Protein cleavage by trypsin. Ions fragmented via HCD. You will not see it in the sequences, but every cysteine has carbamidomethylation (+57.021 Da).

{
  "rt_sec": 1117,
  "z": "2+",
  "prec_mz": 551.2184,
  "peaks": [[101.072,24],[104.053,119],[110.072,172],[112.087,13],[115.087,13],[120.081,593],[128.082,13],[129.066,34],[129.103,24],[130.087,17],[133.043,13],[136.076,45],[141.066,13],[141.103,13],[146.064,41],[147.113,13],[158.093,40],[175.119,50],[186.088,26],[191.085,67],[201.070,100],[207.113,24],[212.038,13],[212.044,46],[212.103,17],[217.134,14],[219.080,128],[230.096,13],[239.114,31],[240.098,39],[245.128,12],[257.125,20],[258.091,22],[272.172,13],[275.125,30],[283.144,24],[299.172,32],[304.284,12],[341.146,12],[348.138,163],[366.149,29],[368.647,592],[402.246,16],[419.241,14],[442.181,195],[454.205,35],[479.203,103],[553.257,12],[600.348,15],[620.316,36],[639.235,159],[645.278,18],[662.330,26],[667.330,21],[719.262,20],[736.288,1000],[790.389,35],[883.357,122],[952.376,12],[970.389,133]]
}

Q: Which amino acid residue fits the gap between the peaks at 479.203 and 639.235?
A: A residue mass of 160.031, that of cysteine (C) with carbamidomethylation, matches the observed gap of 160.032.

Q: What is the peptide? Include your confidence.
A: MSFPCGCSR (very strong)

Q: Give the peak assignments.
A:
  175.119 y1
  479.203 y4
  639.235 y5
  736.288 y6
  368.647 y6^2
  883.357 y7
  442.181 y7^2
  970.389 y8
  219.080 b2
  366.149 b3
  158.093 y1-NH3
  719.262 y6-NH3
  952.376 y8-H2O
  201.070 b2-H2O
  348.138 b3-H2O
  191.085 a2
  217.134 internal-FP-CO
  230.096 internal-PC-CO
  245.128 internal-FP
  258.091 internal-PC
  104.053 immonium M
  112.087 immonium R-NH3
  120.081 immonium F
  133.043 immonium C(cam)

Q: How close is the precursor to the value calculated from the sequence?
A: +1.9 ppm, based on a calculated m/z of 551.2174.

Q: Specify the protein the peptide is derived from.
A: Cysteine/serine-rich nuclear protein 2 (CSRNP2, Q9H175), residues 240 to 248.

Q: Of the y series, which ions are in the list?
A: y1, y4, y5, y6, y7 and y8.